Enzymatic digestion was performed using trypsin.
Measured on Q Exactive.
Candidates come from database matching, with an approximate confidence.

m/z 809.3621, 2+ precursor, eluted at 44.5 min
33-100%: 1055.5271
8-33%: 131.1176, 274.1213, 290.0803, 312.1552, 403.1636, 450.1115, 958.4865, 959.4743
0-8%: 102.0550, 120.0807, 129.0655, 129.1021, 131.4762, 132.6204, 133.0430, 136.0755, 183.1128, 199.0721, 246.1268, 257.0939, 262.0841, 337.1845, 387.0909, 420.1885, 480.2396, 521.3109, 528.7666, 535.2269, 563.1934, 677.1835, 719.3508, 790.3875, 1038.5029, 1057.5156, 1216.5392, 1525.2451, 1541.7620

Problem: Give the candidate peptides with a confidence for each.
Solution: LC[Carbamidomethyl]EC[Carbamidomethyl]PPAAAINNC[Carbamidomethyl]K
Probability correct: 0.99
Next best: none

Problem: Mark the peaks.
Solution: 535.2269: y(4) | 719.3508: y(6) | 790.3875: y(7) | 1055.5271: y(10) | 274.1213: b(2) | 403.1636: b(3) | 563.1934: b(4) | 129.1021: y(1)-H2O | 1038.5029: y(10)-NH3 | 246.1268: a(2) | 262.0841: internal C[Carbamidomethyl]E-CO | 290.0803: internal C[Carbamidomethyl]E | 337.1845: internal PPAA | 450.1115: internal C[Carbamidomethyl]EC[Carbamidomethyl] | 521.3109: internal PPAAAI | 102.0550: Imm-E | 133.0430: Imm-C(cam)

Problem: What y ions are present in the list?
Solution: y4, y6, y7 and y10.

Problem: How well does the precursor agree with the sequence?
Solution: Error in ppm: -0.8 (calculated m/z 809.3627).

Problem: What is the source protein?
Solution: GH02210p (CG12860, Q6NNX6), residues 263 to 276; number of other genes with the same peptide: 1.